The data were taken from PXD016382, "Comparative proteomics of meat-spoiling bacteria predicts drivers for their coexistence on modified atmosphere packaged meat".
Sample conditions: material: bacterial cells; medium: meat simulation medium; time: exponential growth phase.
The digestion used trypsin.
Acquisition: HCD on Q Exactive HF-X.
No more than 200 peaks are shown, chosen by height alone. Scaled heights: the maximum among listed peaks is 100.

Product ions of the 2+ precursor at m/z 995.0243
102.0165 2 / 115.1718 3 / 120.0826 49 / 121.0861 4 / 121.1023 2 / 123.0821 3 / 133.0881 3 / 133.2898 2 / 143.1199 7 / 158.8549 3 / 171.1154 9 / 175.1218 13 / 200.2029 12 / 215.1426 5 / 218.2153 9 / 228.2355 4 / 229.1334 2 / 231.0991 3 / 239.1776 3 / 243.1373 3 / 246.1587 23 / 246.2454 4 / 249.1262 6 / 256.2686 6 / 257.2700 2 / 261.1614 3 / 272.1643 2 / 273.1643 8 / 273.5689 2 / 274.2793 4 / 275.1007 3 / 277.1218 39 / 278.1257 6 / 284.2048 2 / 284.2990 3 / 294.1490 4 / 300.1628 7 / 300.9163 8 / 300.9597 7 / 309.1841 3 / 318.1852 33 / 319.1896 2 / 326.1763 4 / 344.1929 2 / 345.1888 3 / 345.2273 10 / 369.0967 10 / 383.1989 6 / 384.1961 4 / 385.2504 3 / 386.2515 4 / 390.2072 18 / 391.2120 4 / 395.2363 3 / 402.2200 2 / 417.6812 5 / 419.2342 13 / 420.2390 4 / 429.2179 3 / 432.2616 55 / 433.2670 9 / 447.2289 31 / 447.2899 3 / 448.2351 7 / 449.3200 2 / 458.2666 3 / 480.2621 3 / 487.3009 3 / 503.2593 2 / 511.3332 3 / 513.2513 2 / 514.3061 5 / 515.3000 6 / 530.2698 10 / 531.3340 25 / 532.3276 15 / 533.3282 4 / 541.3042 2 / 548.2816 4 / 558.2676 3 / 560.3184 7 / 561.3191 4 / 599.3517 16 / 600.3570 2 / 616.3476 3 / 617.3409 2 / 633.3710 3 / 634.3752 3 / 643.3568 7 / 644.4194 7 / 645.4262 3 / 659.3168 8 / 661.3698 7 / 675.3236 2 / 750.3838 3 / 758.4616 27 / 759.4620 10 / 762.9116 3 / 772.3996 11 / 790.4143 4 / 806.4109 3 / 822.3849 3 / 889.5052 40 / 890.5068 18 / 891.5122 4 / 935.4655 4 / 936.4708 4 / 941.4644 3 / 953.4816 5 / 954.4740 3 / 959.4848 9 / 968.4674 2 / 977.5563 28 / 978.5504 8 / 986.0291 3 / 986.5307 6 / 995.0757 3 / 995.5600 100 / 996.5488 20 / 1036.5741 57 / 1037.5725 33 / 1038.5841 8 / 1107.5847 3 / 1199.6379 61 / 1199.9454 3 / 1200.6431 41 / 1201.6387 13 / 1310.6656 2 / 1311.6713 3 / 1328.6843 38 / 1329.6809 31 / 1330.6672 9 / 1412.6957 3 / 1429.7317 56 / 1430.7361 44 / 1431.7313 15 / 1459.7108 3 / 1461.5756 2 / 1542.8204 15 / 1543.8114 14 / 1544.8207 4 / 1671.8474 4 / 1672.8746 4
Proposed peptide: GLFELTEYFMNLVSVAR - 0.99
Error: +13.2 ppm; Explained intensity: 69%; Backbone bonds with an ion: 15 of 16; Observed mass: 1988.034 Da
Annotated peaks:
* 120.0826 = Imm-F
* 121.0861 = Imm-F isotope
* 143.1199 = a2
* 171.1154 = b2
* 175.1218 = y1
* 215.1426 = LT internal
* 229.1334 = y2-NH3
* 231.0991 = TE internal
* 243.1373 = EL internal
* 246.1587 = y2
* 249.1262 = FE-CO internal
* 261.1614 = LF internal
* 277.1218 = FE internal
* 278.1257 = FE internal isotope
* 318.1852 = b3
* 319.1896 = b3 isotope
* 345.2273 = y3
* 390.2072 = LFE internal
* 391.2120 = LFE internal isotope
* 419.2342 = a4
* 420.2390 = a4 isotope
* 429.2179 = b4-H2O
* 432.2616 = y4
* 433.2670 = y4 isotope
* 447.2289 = b4
* 448.2351 = b4 isotope
* 514.3061 = y5-NH3
* 531.3340 = y5
* 560.3184 = b5
* 561.3191 = b5 isotope
* 633.3710 = a6
* 634.3752 = a6 isotope
* 643.3568 = b6-H2O
* 644.4194 = y6
* 645.4262 = y6 isotope
* 661.3698 = b6
* 758.4616 = y7
* 759.4620 = y7 isotope
* 762.9116 = y13-H2O++
* 772.3996 = b7-H2O
* 790.4143 = b7
* 889.5052 = y8
* 890.5068 = y8 isotope
* 891.5122 = y8 2nd isotope
* 935.4655 = b8-H2O
* 936.4708 = b8-H2O isotope
* 953.4816 = b8
* 986.0291 = prec-H2O++
* 986.5307 = prec-H2O++ isotope
* 1036.5741 = y9
* 1037.5725 = y9 isotope
* 1038.5841 = y9 2nd isotope
* 1199.6379 = y10
* 1200.6431 = y10 isotope
* 1201.6387 = y10 2nd isotope
* 1310.6656 = y11-H2O
* 1311.6713 = y11-H2O isotope
* 1328.6843 = y11
* 1329.6809 = y11 isotope
* 1412.6957 = y12-NH3
* 1429.7317 = y12
* 1430.7361 = y12 isotope
* 1431.7313 = y12 2nd isotope
* 1542.8204 = y13
* 1543.8114 = y13 isotope
* 1544.8207 = y13 2nd isotope
* 1671.8474 = y14